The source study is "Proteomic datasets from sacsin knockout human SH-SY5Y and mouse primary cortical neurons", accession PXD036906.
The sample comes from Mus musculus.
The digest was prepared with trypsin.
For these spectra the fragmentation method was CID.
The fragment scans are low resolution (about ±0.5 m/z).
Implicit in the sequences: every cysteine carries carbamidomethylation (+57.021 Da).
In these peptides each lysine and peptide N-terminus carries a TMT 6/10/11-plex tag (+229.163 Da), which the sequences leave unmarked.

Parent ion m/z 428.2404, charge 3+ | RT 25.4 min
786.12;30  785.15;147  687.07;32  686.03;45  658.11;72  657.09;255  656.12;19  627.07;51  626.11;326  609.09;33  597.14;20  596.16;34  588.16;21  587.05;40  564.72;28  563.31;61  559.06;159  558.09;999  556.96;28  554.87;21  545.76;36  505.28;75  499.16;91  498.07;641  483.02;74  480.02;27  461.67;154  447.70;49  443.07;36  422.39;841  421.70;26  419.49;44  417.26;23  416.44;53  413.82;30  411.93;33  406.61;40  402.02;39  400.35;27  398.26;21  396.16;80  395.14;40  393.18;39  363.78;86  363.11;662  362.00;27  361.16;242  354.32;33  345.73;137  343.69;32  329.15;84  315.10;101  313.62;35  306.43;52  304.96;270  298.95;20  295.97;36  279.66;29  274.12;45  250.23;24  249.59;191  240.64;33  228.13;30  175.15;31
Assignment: VNDVQHSVR (prob. 99%)
Elemental formula: C51[13C]4H92N17[15N]O17; Calculated mass: 1281.6992 Da; Precursor mass error: +0.1 ppm; Bonds covered: 6 of 8; Protein: Jouberin (Ahi1, E9QP54); Residues: 627-635; Measured neutral mass: 1281.699 Da
Peaks accounted for: 558.09 b3; 422.39 precursor-H2O^3+; 363.11 y6^2+; 498.07 y4; 626.11 y5; 304.96 y5-NH3^2+ or y5-H2O^2+; 657.09 b4; 361.16 y3; 249.59 y4^2+; 559.06 b3 M+1; 461.67 b6^2+; 785.15 b5; 499.16 y4 M+1; 329.15 b4^2+ or b1; 658.11 b4 M+1; 627.07 y5 M+1; 274.12 y2; 443.07 b2; 786.12 b5 M+1; 362.00 y3 M+1